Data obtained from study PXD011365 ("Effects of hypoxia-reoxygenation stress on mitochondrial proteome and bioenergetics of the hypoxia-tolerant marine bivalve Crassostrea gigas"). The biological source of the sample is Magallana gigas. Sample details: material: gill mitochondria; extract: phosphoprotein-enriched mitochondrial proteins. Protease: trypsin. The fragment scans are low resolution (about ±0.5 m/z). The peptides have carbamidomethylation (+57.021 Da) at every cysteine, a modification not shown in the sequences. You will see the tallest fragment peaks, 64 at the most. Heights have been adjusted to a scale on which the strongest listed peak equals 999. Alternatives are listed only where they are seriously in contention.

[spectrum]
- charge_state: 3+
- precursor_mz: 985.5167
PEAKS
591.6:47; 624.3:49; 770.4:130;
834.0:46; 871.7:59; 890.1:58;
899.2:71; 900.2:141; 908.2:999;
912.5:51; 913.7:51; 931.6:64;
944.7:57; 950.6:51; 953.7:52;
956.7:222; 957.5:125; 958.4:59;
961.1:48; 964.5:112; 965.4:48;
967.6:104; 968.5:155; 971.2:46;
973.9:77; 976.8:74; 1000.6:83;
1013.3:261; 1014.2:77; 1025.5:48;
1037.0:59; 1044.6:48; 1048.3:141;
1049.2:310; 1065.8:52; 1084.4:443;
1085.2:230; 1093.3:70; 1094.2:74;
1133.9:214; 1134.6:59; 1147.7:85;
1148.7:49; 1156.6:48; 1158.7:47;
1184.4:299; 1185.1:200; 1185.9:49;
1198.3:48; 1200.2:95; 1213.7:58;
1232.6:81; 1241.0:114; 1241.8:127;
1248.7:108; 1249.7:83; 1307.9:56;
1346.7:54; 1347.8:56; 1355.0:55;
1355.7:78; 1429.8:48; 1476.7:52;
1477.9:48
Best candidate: VFDLLTVAAIIDECVLCVHGGLSPDIK, 0.99
Mods: only the fixed ones; Formula: C132H216N32O40S2; Monoisotopic mass: 2953.5293 Da; Cleavages seen: 9 of 26; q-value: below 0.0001; Observed mass: 2953.528 Da; Residues the ladder does not order: V1-F2, D3-L4, D12-K27
Fragment matches: 770.4 [b7-H2O+] | 900.2 [y16++] | 912.5 [b9-H2O+] | 956.7 [y17++] | 1013.3 [y18++] | 1048.3 [y19++] | 1084.4 [y20++] | 1133.9 [y21++] | 1156.6 [b11+] | 1184.4 [y22++] | 1241.0 [y23++] | 1355.0 [y25++]